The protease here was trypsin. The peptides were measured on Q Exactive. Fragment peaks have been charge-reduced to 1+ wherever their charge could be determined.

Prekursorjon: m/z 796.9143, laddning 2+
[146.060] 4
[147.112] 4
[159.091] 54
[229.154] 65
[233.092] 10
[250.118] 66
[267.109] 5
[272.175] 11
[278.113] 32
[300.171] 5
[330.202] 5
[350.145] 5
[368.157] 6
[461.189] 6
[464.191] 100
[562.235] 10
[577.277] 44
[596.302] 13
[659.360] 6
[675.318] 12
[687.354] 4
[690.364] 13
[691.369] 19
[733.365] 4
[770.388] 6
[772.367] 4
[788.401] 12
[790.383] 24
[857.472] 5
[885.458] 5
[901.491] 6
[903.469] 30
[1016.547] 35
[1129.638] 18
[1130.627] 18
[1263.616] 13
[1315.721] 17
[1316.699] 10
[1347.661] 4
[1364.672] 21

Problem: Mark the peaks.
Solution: 229.154 is y2; 330.202 is y3; 596.302 is y5; 733.365 is y6; 790.383 is y7; 903.469 is y8; 1016.547 is y9; 1129.638 is y10; 1315.721 is y11; 278.113 is b2; 464.191 is b3; 577.277 is b4; 690.364 is b5; 1263.616 is b10; 1364.672 is b11; 772.367 is y7-H2O; 885.458 is y8-H2O; 1347.661 is b11-NH3; 250.118 is a2; 788.401 is prec-NH3²⁺; 267.109 is int(HE); 272.175 is int(WL-CO); 300.171 is int(WL); 350.145 is int(HET-H2O); 368.157 is int(HET); 461.189 is int(GHHE); 159.091 is immonium W

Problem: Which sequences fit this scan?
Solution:
* NYWLLIGHHETPL | 99%

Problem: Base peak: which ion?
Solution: The ion observed at m/z 464.191 is b3. It represents the first 3 residues (NYW), charge 1+.